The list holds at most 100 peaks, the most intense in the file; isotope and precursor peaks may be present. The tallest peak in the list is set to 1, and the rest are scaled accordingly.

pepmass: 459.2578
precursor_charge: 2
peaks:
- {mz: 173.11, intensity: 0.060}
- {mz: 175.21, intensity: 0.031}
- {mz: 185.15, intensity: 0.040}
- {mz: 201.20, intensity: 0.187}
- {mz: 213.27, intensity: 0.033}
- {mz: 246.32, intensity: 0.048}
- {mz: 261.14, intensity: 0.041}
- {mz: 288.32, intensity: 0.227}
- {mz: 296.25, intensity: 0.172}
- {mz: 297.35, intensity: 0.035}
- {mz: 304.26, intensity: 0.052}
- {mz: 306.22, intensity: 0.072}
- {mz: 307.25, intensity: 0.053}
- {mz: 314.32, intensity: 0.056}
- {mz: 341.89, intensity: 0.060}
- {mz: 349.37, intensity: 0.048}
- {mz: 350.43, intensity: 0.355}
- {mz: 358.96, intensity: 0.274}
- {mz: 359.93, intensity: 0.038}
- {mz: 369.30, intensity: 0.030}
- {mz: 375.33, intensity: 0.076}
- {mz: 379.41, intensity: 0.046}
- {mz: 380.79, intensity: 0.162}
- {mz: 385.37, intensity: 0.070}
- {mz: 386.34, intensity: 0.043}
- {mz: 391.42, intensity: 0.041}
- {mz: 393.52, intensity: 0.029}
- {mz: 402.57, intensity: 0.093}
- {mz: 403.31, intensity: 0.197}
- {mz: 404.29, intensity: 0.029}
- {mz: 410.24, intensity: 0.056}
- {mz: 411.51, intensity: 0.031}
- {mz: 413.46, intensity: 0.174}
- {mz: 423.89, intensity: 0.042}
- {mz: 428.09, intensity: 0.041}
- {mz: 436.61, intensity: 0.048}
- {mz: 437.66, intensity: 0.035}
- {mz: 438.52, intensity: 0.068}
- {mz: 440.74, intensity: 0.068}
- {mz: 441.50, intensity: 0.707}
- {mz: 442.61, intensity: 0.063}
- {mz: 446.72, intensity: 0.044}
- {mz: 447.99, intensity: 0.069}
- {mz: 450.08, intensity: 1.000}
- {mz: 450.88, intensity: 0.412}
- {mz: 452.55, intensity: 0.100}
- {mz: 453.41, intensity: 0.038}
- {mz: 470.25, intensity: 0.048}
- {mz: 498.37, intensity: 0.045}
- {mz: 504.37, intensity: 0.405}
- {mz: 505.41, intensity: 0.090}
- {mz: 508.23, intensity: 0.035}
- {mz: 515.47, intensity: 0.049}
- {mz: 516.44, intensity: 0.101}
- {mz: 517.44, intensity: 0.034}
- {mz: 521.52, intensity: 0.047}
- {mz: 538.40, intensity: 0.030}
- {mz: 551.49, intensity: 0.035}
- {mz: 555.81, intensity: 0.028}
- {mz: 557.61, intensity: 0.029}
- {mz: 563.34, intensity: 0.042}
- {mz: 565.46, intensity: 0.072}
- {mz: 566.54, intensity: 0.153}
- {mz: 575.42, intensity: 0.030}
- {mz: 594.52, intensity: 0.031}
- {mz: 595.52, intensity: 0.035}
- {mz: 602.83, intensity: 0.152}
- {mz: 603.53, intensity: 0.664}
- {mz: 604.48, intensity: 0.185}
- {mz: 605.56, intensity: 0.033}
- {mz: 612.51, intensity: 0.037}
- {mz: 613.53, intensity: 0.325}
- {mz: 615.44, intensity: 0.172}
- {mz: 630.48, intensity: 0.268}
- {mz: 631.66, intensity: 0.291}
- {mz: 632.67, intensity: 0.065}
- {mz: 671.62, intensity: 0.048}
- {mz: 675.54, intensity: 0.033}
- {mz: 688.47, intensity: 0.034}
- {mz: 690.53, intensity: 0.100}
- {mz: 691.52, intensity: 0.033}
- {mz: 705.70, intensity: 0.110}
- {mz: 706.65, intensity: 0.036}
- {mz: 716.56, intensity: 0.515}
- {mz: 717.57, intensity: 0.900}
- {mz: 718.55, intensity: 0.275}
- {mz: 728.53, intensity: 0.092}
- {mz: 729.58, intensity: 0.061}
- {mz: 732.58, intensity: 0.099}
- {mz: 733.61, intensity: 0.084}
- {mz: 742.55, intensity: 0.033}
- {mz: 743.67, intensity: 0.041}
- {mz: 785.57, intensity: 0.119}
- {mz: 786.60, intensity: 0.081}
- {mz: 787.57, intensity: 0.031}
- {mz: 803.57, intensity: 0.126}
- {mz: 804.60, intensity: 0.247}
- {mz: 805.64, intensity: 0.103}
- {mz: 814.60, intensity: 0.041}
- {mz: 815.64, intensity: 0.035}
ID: LSSNLDLR
How sure: favoured, 80%
Competing matches: LSIVEEAR at M+1 [outside chance, 5%]
Neutral mass: 916.501 Da
Fragment ions, assuming the first: 175.21 [y(1)] | 403.31 [y(3)] | 516.44 [y(4)] | 717.57 [y(6)] | 804.60 [y(7)] | 201.20 [b(2)] | 515.47 [b(5)] | 288.32 [b(3) or y(2)] | 630.48 [y(5) or b(6)] | 450.08 [precursor-H2O^2+] | 404.29 [y(3) M+1] | 517.44 [y(4) M+1] | 718.55 [y(6) M+1] | 805.64 [y(7) M+1]

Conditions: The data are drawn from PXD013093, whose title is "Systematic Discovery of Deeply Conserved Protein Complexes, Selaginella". The sample was taken from Selaginella moellendorffii. Conditions of this sample: run type: fraction series; material: green tissue; extract: native protein extract, size exclusion chromatography; fraction: SEC fraction 20. Proteins were proteolysed with trypsin. MS used: Orbitrap Fusion Lumos. The fragment scans are low resolution (about ±0.5 m/z).